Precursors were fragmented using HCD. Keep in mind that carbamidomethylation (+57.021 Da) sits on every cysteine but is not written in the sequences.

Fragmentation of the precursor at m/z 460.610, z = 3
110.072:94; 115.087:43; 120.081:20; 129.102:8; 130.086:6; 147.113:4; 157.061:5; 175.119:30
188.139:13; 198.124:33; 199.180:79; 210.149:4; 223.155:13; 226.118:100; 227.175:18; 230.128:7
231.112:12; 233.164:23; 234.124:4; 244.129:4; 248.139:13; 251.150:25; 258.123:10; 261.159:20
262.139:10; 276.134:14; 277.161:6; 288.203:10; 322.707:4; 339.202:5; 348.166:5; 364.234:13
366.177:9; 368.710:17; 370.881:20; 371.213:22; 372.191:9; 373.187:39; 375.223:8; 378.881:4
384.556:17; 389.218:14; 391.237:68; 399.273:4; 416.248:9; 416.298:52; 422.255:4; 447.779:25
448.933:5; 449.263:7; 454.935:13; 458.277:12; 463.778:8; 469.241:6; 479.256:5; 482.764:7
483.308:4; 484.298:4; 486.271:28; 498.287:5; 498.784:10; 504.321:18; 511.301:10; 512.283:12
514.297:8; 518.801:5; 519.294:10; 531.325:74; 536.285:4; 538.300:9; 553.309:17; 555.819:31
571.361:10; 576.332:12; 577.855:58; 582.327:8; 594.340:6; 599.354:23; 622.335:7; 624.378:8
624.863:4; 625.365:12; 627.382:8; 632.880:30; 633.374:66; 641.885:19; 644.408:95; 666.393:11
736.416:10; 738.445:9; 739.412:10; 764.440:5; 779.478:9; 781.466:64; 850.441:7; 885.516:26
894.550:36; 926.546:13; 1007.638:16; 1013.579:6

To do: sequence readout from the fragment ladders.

The precursor, m/z 460.610 with charge state 3+, has neutral mass 1378.808 Da.

y-ion ladder, read starting at the C-terminus, from H2O plus a proton (19.018):
y1 175.119: +156.101 = R
y2 288.203: +113.084 = L/I
y3 416.298: +128.095 = K
y4 531.325: +115.027 = D
y5 644.408: +113.083 = L/I
y6 781.466: +137.058 = H
y7 894.550: +113.084 = L/I
y8 1007.638: +113.088 = L/I
Taking the last y ion from MH+ leaves 372.18 = a mass that would fit W + W

Starting from a proton (1.007), the b series reads from the N-terminus:
b2 226.118: +225.111 = perhaps P + Q (order unknown)
b3 373.187: +147.069 = F
b4 486.271: +113.084 = L/I
b5 599.354: +113.083 = L/I
b6 736.416: +137.062 = H

Putting the steps together: {225.111}FLLHLDKLR. This is not a full sequence. L stands for leucine or isoleucine, which have the same mass.

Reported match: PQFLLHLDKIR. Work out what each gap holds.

- PQ: calculated 225.111, observed 225.111
Its calculated mass is 1378.809 Da, and the precursor gives 1378.808.

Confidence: 99%
Assigned peaks:
H immonium	110.072
F immonium	120.081
y1	175.119
a2	198.124
int(LL-CO)	199.180
int(LH-CO)	223.155
b2	226.118
int(LL)	227.175
int(FL-CO)	233.164
int(DK)	244.129
int(QF-CO)	248.139
int(LH)	251.150
int(FL)	261.159
int(QF)	276.134
y2	288.203
y5++	322.707
int(LLH)	364.234
int(HLD)	366.177
b6++	368.710
b3	373.187
int(QFL)	389.218
y6++	391.237
y3-NH3	399.273
b7-H2O++	416.248
y3	416.298
y7++	447.779
prec-NH3+++	454.935
a4	458.277
b4-NH3	469.241
b8++	482.764
b4	486.271
y8++	504.321
int(FLLH)	511.301
y4-NH3	514.297
y4	531.325
b9-NH3++	538.300
a5	571.361
y9++	577.855
b5-NH3	582.327
b5	599.354
y5-NH3	627.382
y10-H2O++	632.880
y10-NH3++	633.374
y10++	641.885
y5	644.408
b6	736.416
y6-NH3	764.440
y6	781.466
y7	894.550
y8	1007.638